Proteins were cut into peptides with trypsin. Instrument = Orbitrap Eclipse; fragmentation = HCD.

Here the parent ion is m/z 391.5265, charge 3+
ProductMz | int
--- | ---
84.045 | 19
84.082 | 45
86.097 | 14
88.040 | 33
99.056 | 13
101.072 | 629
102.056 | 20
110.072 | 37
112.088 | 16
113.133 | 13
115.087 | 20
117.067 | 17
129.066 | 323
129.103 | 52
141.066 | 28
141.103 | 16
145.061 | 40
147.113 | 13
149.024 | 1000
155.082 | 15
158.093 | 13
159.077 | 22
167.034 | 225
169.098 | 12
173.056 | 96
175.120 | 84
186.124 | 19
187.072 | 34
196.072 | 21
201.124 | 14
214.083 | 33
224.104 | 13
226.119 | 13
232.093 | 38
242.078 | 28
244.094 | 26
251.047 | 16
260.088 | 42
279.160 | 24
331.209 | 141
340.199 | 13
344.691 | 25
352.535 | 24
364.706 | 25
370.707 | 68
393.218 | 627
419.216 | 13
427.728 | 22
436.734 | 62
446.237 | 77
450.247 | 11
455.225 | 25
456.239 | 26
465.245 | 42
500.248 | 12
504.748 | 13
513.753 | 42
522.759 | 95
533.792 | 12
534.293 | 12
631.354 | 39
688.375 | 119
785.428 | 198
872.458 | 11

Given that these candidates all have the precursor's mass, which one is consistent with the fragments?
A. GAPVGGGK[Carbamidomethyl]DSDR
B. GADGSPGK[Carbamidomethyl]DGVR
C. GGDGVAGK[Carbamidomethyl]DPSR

B, sequence GADGSPGK[Carbamidomethyl]DGVR.

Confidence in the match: highly likely
Annotated peaks:
| m/z | ion |
|---|---|
| 175.12 | y1 |
| 331.21 | y3 |
| 446.24 | y4 |
| 631.35 | y5 |
| 688.38 | y6 |
| 344.69 | y6++ |
| 785.43 | y7 |
| 393.22 | y7++ |
| 872.46 | y8 |
| 436.73 | y8++ |
| 465.25 | y9++ |
| 522.76 | y10++ |
| 129.07 | b2 |
| 244.09 | b3 |
| 158.09 | y1-NH3 |
| 427.73 | y8-H2O++ |
| 456.24 | y9-H2O++ |
| 513.75 | y10-H2O++ |
| 101.07 | a2 |
| 117.07 | int. GS-CO |
| 145.06 | int. GS |
| 155.08 | int. PG |
| 159.08 | int. AD-CO |
| 173.06 | int. DG |
| 187.07 | int. AD |
| 242.08 | int. DGS-H2O |
| 260.09 | int. DGS |
| 340.20 | int. PGK[Carbamidomethyl] |
| 455.23 | int. PGK[Carbamidomethyl]D |
| 88.04 | imm D |
| 112.09 | imm R-NH3 |